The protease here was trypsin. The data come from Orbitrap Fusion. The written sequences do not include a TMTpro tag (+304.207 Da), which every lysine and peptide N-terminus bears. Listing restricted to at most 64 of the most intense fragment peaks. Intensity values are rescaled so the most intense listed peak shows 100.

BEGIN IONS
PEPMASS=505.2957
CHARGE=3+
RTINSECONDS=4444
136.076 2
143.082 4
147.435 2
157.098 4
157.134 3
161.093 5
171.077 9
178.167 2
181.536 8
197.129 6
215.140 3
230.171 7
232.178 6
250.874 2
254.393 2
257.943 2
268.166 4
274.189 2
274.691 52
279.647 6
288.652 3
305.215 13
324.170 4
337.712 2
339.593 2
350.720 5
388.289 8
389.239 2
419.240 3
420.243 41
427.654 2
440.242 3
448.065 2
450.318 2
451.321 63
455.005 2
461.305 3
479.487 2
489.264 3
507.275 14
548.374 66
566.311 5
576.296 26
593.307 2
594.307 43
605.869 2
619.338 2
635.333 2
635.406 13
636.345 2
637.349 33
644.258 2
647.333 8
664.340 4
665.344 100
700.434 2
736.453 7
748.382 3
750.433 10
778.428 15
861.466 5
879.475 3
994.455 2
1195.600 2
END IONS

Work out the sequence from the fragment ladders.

The precursor ion (m/z 505.2957, charge 3+) has a neutral mass of 1512.865 Da.

y series, read from the C-terminus, starting from water plus a proton (19.018):
y1 451.321: +432.303 = K(+304.21)
y2 548.374: +97.053 = P
y3 635.406: +87.032 = S
y4 736.453: +101.047 = T
Beyond the last y ion, up to the whole peptide (MH+): 777.42 = an unresolved gap

The b series is read from the N-terminus and starts from a proton (1.007):
b1 420.243: +419.236 = tentatively D, after taking off the terminal +304.21
b2 507.275: +87.032 = S
b3 594.307: +87.032 = S
b4 665.344: +71.037 = A
b5 778.428: +113.084 = L/I
b6 879.475: +101.047 = T
Delta mass, final b ion to full peptide (MH+ minus water): 616.39 = an unresolved gap

So far the sequence reads [419.236 Da]SSALTSPK, with masses in place of the unread parts. L is written for L/I.

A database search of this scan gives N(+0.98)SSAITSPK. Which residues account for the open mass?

(+304.21)-N(+0.98) weighs 419.234, for the gap of 419.236.
Whole peptide: calculated 1512.864 Da, measured 1512.865.

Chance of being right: 99%
Identified fragments:
665.344  b4
548.374  y2
451.321  y1
274.691  y2 2+
594.307  b3
420.243  b1
637.349  a4
576.296  b3-H2O
778.428  b5
507.275  b2
305.215  whole tag
635.406  y3
750.433  a5
647.333  b4-H2O
736.453  y4
197.129  internal-IT-H2O
566.311  a3
861.466  b6-H2O
489.264  b2-H2O
879.475  b6
215.140  internal-IT